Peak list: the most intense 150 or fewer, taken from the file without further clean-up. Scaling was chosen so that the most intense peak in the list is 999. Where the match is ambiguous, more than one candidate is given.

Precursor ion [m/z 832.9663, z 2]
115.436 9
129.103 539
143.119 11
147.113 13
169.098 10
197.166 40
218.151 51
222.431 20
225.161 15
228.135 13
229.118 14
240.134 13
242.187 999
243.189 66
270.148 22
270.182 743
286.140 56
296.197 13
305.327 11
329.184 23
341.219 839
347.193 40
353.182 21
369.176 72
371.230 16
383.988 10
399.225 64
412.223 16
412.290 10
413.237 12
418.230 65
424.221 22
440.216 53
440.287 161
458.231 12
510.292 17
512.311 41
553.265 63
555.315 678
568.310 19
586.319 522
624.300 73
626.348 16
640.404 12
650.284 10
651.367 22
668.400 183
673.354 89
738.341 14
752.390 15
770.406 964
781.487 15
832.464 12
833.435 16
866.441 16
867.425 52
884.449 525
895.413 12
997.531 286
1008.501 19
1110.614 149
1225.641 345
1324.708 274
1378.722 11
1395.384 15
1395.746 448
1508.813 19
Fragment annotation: 147.113 = y1, 218.151 = y2, 347.193 = y3, 418.230 = y4, 586.319 = y6, 673.354 = y7, 770.406 = y8, 884.449 = y9, 997.531 = y10, 1110.614 = y11, 1225.641 = y12, 1324.708 = y13, 1395.746 = y14, 1508.813 = y15, 270.182 = b2, 341.219 = b3, 440.287 = b4, 555.315 = b5, 668.400 = b6, 781.487 = b7, 329.184 = y3-H2O, 568.310 = y6-H2O, 752.390 = y8-H2O, 866.441 = y9-H2O, 867.425 = y9-NH3, 1378.722 = y14-NH3, 129.103 = a1, 242.187 = a2, 412.290 = a4, 640.404 = a6, 169.098 = internal-PA, 228.135 = internal-LN, 229.118 = internal-DL, 240.134 = internal-PAA, 286.140 = internal-AVD, 353.182 = internal-PSPA, 369.176 = internal-PAAE, 399.225 = internal-LAVD, 412.223 = internal-LNPS, 424.221 = internal-PSPAA, 440.216 = internal-PAAEA, 553.265 = internal-PSPAAE, 243.189 = a2 isotope
Putative peptide: (+57.02)-VLAVDLLNPSPAAEAK [probable]
Modifications: carbamidomethylation on the N-terminus; Elemental formula: C74H125N19O24; Calculated mass: 1663.9145 Da; Mass error: +2.1 ppm; Intensity explained: 95%; Order taken from the database: P11-A12

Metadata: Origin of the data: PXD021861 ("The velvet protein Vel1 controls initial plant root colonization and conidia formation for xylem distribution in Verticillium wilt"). Sample species: Verticillium dahliae JR2. Recorded for this sample: strain: JR2; material: mycelium; medium: potato dextrose medium; time: 72 h growth; extract: GFP-Trap affinity pull-down. Digestion enzyme: trypsin. Which instrument? Q Exactive HF. Note that fragments of known charge are reported as if singly charged.